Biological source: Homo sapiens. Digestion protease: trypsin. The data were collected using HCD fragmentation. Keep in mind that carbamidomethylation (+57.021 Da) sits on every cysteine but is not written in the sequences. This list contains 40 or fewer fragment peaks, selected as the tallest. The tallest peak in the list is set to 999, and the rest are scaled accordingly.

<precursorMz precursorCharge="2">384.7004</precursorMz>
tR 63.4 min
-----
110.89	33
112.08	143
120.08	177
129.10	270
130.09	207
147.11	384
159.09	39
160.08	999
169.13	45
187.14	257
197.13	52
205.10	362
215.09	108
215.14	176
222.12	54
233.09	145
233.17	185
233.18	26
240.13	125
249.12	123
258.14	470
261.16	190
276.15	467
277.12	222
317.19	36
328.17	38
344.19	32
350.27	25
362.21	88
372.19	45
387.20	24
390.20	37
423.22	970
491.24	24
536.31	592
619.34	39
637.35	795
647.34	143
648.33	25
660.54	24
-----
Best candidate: MTIFEK
Confidence: 99%
Other contenders: n/a
Modifications: none | Elemental formula: C35H57N7O10S | Mass error: -3.3 ppm | Source protein: Beta-crystallin A3 (CRYBA1, P05813) | Stretches of unproven order: none
Annotation: F immonium at 120.08, y1-H2O+ at 129.10, y1-NH3+ at 130.09, y1+ at 147.11, internal-TI-CO at 187.14, internal-TI-H2O at 197.13, a2+ at 205.10, b2-H2O+ at 215.09, internal-TI at 215.14, b2+ at 233.09, internal-IF-CO at 233.17, internal-FE-CO at 249.12, y2-H2O+ at 258.14, internal-IF at 261.16, y2+ at 276.15, internal-FE at 277.12, b3-H2O+ at 328.17, internal-TIF-H2O at 344.19, internal-TIF at 362.21, internal-IFE-H2O at 372.19, internal-IFE at 390.20, y3+ at 423.22, internal-TIFE at 491.24, y4+ at 536.31, y5-H2O+ at 619.34, y5+ at 637.35